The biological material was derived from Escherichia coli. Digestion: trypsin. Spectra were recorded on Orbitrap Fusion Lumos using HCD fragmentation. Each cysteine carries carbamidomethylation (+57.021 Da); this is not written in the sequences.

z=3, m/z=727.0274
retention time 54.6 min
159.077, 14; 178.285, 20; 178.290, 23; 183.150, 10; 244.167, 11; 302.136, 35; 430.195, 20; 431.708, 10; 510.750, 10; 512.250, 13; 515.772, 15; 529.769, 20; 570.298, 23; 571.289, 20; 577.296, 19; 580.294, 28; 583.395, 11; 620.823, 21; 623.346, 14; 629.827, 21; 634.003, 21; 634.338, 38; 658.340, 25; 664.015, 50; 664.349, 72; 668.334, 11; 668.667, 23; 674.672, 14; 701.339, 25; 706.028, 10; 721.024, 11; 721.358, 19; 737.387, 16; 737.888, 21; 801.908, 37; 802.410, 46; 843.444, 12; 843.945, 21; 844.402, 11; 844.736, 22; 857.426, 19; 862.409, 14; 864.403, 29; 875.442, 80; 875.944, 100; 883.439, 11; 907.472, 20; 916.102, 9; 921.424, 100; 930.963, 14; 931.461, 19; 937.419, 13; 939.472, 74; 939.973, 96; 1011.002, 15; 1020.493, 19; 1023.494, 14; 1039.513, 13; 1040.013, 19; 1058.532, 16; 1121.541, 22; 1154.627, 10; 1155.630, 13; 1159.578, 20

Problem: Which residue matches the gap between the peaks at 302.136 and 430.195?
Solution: The match is glutamine (Q): gap 128.059, residue mass 128.059.

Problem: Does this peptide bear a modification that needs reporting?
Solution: Affirmative: methylation on E3 and oxidation on M16.

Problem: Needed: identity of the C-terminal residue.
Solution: Lysine, written K.

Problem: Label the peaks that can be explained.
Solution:
m/z 570.298: y4
m/z 701.339: y5
m/z 864.403: y6
m/z 921.424: y7
m/z 1020.493: y8
m/z 510.750: y8++
m/z 1121.541: y9
m/z 737.387: y12++
m/z 801.908: y13++
m/z 875.442: y14++
m/z 939.472: y15++
m/z 1011.002: y16++
m/z 1039.513: y17++
m/z 159.077: b2
m/z 302.136: b3
m/z 430.195: b4
m/z 862.409: b7
m/z 431.708: b7++
m/z 1058.532: b9
m/z 529.769: b9++
m/z 1159.578: b10
m/z 580.294: b10++
m/z 629.827: b11++
m/z 658.340: b12++
m/z 857.426: y7-CH4SO
m/z 843.444: y14-CH4SO++
m/z 907.472: y15-CH4SO++
m/z 930.963: y15-NH3++
m/z 844.402: b7-H2O
m/z 571.289: b10-H2O++
m/z 620.823: b11-H2O++
m/z 721.024: precursor-H2O+++
m/z 721.358: precursor-NH3+++
m/z 737.888: y12++ isotope
m/z 802.410: y13++ isotope
m/z 843.945: y14-CH4SO++ isotope
m/z 875.944: y14++ isotope
m/z 931.461: y15-NH3++ isotope
m/z 939.973: y15++ isotope
m/z 1040.013: y17++ isotope

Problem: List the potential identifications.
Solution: TGE[+14.0157]QFERPVTVGYMYM[+15.9949]LK (probable)

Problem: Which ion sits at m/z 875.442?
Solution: That's y14++ at m/z 875.442, in other words the last 14 residues (FERPVTVGYMYMLK), charge 2+.

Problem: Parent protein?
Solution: DNA-directed RNA polymerase subunit beta (rpoB, P0A8V4), residues 1217 to 1234.

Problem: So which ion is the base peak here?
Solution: m/z 921.424 is y7: the last 7 residues (GYMYMLK), charge 1+.

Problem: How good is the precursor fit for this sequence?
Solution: Referenced to the computed m/z of 727.0236, the error is +5.2 ppm.